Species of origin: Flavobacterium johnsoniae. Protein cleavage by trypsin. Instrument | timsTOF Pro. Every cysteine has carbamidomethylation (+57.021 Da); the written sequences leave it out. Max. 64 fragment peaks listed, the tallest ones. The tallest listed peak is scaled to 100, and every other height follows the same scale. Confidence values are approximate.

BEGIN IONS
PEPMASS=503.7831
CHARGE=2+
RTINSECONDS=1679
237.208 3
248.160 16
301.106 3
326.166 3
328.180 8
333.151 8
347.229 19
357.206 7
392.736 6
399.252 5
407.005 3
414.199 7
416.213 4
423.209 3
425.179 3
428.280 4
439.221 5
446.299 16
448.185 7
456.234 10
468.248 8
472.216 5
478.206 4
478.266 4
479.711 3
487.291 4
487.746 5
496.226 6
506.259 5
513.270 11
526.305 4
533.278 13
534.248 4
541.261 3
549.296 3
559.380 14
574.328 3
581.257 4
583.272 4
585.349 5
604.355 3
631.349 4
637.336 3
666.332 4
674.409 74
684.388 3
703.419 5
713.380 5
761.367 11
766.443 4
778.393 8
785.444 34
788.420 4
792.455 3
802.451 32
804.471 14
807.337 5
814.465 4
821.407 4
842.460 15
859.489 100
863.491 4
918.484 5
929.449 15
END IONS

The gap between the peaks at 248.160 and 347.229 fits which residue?
The separation is 99.069, consistent with valine (V) at residue mass 99.068.

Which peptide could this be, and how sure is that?
FGQDLVVTK - confident

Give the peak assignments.
m/z 248.160: y2
m/z 333.151: b3
m/z 347.229: y3
m/z 392.736: y7-H2O^2
m/z 414.199: int(GQDL)
m/z 428.280: y4-H2O
m/z 446.299: y4
m/z 448.185: b4
m/z 559.380: y5
m/z 674.409: y6
m/z 785.444: y7-NH3
m/z 842.460: y8-NH3
m/z 859.489: y8

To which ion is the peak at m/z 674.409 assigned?
The annotation at m/z 674.409 is y6, which stands for the last 6 residues (DLVVTK), charge 1+.

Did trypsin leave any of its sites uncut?
Count: 0.

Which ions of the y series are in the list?
y2, y3, y4, y5, y6 and y8.